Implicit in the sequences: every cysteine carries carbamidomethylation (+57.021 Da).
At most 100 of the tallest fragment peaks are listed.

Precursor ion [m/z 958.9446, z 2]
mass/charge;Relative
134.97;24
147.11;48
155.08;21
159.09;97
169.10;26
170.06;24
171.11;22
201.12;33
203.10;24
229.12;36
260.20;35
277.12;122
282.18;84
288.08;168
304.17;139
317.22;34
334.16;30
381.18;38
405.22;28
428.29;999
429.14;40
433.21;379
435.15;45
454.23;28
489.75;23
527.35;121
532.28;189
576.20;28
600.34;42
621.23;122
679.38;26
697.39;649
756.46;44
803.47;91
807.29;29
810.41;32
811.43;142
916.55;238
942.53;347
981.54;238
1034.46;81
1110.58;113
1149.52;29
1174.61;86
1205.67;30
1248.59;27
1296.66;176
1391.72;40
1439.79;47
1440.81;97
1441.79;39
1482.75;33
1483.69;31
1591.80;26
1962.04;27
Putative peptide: DGDFWWEGLNPPADGIK
Confidence in the match: confident
Could also be: none found
Theoretical neutral mass: 1915.8741 Da | Matched intensity: 35% | Bonds covered: 11 of 16 | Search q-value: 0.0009 | Order not fixed by the main ion series: D1-D3, G8-L9, P12-D14
Labelled peaks:
m/z 147.11: y1
m/z 260.20: y2
m/z 317.22: y3
m/z 600.34: y6
m/z 697.39: y7
m/z 811.43: y8
m/z 981.54: y10
m/z 1110.58: y11
m/z 1296.66: y12
m/z 1482.75: y13
m/z 288.08: b3
m/z 435.15: b4
m/z 621.23: b5
m/z 679.38: y7-H2O
m/z 381.18: internal PPAD
m/z 454.23: internal PADGI
m/z 159.09: imm W

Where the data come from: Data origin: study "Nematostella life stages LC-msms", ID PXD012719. The analysed material came from Nematostella vectensis. Enzyme: trypsin. Instrument used: Q Exactive. Where isotope peaks gave a fragment's charge, it was converted to its singly charged m/z.